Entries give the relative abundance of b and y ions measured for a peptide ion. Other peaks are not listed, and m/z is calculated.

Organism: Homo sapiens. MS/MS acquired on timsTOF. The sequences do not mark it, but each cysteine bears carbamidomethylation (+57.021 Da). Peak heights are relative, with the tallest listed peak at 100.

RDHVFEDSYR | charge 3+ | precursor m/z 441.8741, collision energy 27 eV
272.135 ... 8 [b2] / 338.182 ... 27 [y2] / 409.194 ... 100 [b3] / 425.214 ... 23 [y3] / 493.720 ... 30 [b8^2] / 508.263 ... 21 [b4]
540.241 ... 29 [y4] / 655.331 ... 6 [b5] / 669.284 ... 43 [y5] / 816.352 ... 52 [y6] / 915.421 ... 22 [y7] / 986.433 ... 10 [b8]

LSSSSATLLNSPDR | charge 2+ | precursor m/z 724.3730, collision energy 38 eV
474.231 ... 100 [y4] / 588.274 ... 95 [y5] / 634.304 ... 57 [b7] / 701.358 ... 70 [y6] / 814.442 ... 9 [y7] / 915.489 ... 50 [y8]
986.527 ... 17 [y9] / 1073.559 ... 33 [y10] / 1160.591 ... 47 [y11] / 1247.623 ... 30 [y12] / 1334.655 ... 23 [y13]

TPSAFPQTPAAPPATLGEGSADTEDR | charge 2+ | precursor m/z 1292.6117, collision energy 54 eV
504.245 ... 100 [b5] / 793.332 ... 87 [y7] / 830.404 ... 63 [b8] / 1069.531 ... 34 [b11] / 1149.502 ... 32 [y11] / 1515.692 ... 36 [y15]

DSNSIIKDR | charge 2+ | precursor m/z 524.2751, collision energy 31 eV
317.109 ... 27 [b3] / 404.141 ... 57 [b4] / 418.241 ... 56 [y3] / 517.225 ... 32 [b5] / 531.325 ... 100 [y4] / 644.409 ... 37 [y5]
731.441 ... 74 [y6] / 758.404 ... 19 [b7] / 845.484 ... 25 [y7]